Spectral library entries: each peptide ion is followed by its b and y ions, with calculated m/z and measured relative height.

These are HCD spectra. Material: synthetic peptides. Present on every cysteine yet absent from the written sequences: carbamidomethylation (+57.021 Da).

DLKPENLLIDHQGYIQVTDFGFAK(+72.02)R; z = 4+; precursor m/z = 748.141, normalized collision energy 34
175.119 676 [y1]
229.118 63 [b2]
297.174 54 [y4++]
357.213 52 [b3]
375.235 100 [y2]
399.219 40 [y6++]
405.721 30 [b7++]
446.272 321 [y3]
593.341 331 [y4]
650.362 999 [y5]
697.352 110 [b6]
708.878 72 [b12++]
737.388 189 [b13++]
797.430 961 [y6]
810.436 123 [b7]
818.920 436 [b14++]
875.462 249 [b15++]
912.457 610 [y7]
923.520 58 [b8]
939.491 366 [b16++]
989.026 67 [b17++]
1013.505 527 [y8]
1097.063 52 [b19++]
1112.573 164 [y9]
1151.631 38 [b10]

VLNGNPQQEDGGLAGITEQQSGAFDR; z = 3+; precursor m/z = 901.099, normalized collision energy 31
175.119 999 [y1]
213.160 46 [b2]
290.146 44 [y2]
384.224 47 [b4]
437.214 46 [y3]
498.267 101 [b5]
508.251 43 [y4]
565.273 62 [y5]
595.320 36 [b6]
652.305 108 [y6]
654.813 20 [y12++]
780.363 80 [y7]
851.437 87 [b8]
908.422 31 [y8]
1037.465 70 [y9]
1138.512 192 [y10]
1159.536 9 [y22++]
1209.549 20 [b12]
1308.618 4 [y12]
1322.634 17 [b13]
1379.655 8 [y13]

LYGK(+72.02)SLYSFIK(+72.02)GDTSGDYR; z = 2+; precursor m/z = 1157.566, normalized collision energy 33
175.119 162 [y1]
277.155 95 [b2]
338.182 999 [y2]
698.310 206 [y6]
870.359 213 [y8]
1070.475 421 [y9]
1183.559 162 [y10]
1417.659 199 [y12]
1580.723 132 [y13]

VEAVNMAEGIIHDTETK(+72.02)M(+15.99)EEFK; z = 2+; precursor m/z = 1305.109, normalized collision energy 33
147.113 184 [y1]
229.118 772 [b2]
294.181 310 [y2]
300.155 999 [b3]
699.302 152 [y5]

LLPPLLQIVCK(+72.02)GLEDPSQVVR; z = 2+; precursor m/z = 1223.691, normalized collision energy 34
175.119 86 [y1]
227.175 45 [b2]
274.187 24 [y2]
324.228 35 [b3]
373.256 23 [y3]
421.281 208 [b4]
501.314 10 [y4]
534.365 33 [b5]
647.449 25 [b6]
685.399 999 [y6]
775.508 42 [b7]
800.426 87 [y7]
888.592 27 [b8]
929.469 53 [y8]
1042.553 43 [y9]
1099.574 203 [y10]
1299.690 77 [y11]

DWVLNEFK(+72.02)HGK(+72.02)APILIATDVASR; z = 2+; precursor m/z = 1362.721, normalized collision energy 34
302.114 426 [b2]
401.182 396 [b3]
432.257 484 [y4]
719.368 447 [y7]
1155.673 999 [y11]
1226.710 557 [y12]
1483.848 615 [y14]
1620.907 532 [y15]

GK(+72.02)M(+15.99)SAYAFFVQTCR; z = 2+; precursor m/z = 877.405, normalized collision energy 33
175.119 999 [y1]
258.145 787 [b2]
492.212 403 [b4]
546.247 239 [b9++]

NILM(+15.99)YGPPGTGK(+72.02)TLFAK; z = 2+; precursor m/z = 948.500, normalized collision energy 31
147.113 690 [y1]
218.150 357 [y2]
228.134 946 [b2]
341.218 881 [b3]
365.218 283 [y3]
478.302 144 [y4]
488.254 583 [b4]
579.350 88 [y5]
594.835 253 [y11++]
623.346 268 [y12++]
651.317 122 [b5]
659.329 8 [b12++]
708.339 52 [b6]
779.466 47 [y6]
834.937 13 [y15++]
836.488 84 [y7]
839.929 22 [b15++]
937.535 98 [y8]
994.557 156 [y9]
1091.609 370 [y10]
1117.535 6 [b11]
1188.662 999 [y11]
1245.684 564 [y12]
1317.651 10 [b12]
1408.747 293 [y13]
1418.698 10 [b13]
1555.782 62 [y14]

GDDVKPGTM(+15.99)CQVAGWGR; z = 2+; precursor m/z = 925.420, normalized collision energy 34
173.056 109 [b2]
175.119 76 [y1]
232.140 65 [y2]
288.083 999 [b3]
387.151 181 [b4]
475.241 100 [y4]
515.246 20 [b5]
546.278 136 [y5]
612.299 26 [b6]
645.347 61 [y6]
773.405 47 [y7]
1375.598 53 [b13]

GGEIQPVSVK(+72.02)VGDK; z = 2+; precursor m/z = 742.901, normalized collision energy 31
115.050 197 [b2]
147.113 45 [y1]
244.093 642 [b3]
262.140 18 [y2]
319.161 96 [y3]
357.177 266 [b4]
402.727 7 [y7++]
418.230 102 [y4]
452.261 19 [y8++]
485.235 76 [b5]
500.787 54 [y9++]
534.290 1 [b10++]
612.335 3 [b12++]
618.346 126 [y5]
681.357 14 [b7]
714.391 13 [y13++]
717.414 68 [y6]
768.389 6 [b8]
804.446 214 [y7]
903.515 56 [y8]
1000.567 999 [y9]
1067.573 1 [b10]
1128.626 88 [y10]
1241.710 9 [y11]

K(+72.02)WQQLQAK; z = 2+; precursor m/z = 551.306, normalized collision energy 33
147.113 375 [y1]
218.150 487 [y2]
346.208 273 [y3]
378.706 22 [b5++]
387.203 532 [b2]
442.735 21 [b6++]
459.293 336 [y4]
515.261 160 [b3]
587.351 330 [y5]
643.320 145 [b4]
715.410 999 [y6]
756.404 47 [b5]
884.462 76 [b6]
901.489 648 [y7]